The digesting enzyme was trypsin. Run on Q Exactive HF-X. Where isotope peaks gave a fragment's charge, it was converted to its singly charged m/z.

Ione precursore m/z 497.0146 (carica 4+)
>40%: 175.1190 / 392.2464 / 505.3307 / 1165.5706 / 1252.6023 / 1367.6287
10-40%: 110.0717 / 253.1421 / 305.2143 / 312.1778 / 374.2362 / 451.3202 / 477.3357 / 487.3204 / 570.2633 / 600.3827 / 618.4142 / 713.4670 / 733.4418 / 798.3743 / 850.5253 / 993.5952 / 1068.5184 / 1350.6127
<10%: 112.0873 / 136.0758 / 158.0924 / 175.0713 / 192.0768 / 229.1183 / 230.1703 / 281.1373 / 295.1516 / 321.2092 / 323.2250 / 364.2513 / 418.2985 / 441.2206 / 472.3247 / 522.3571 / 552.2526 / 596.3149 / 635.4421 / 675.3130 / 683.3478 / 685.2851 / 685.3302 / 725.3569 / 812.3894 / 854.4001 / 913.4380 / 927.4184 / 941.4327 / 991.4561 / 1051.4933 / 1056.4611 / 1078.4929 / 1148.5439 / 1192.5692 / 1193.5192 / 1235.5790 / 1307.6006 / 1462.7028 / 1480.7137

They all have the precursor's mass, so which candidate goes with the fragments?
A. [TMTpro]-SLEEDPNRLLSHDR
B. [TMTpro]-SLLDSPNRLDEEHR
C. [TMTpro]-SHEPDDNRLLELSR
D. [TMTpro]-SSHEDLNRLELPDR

Chosen: B ([TMTpro]-SLLDSPNRLDEEHR).

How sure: confident
Interpreted peaks: imm. H = 110.0717, imm. R-NH3 = 112.0873, y(1)-NH3 = 158.0924, y(1) = 175.1190, int. LD = 229.1183, y(2)-NH3 = 295.1516, whole tag = 305.2143, y(2) = 312.1778, a(1) = 364.2513, b(1) = 392.2464, y(3) = 441.2206, a(2) = 477.3357, b(2)-H2O = 487.3204, b(2) = 505.3307, y(4)-H2O = 552.2526, y(4) = 570.2633, int. PNRLD = 596.3149, b(3) = 618.4142, y(11)-H2O 2+ = 675.3130, y(5) = 685.2851, int. PNRLDE = 725.3569, b(4) = 733.4418, y(6) = 798.3743, y(8)-NH3 = 1051.4933, y(8) = 1068.5184, y(9)-NH3 = 1148.5439, y(9) = 1165.5706, y(10)-NH3 = 1235.5790, y(10) = 1252.6023, y(11)-NH3 = 1350.6127, y(11) = 1367.6287, y(12)-H2O = 1462.7028, y(12) = 1480.7137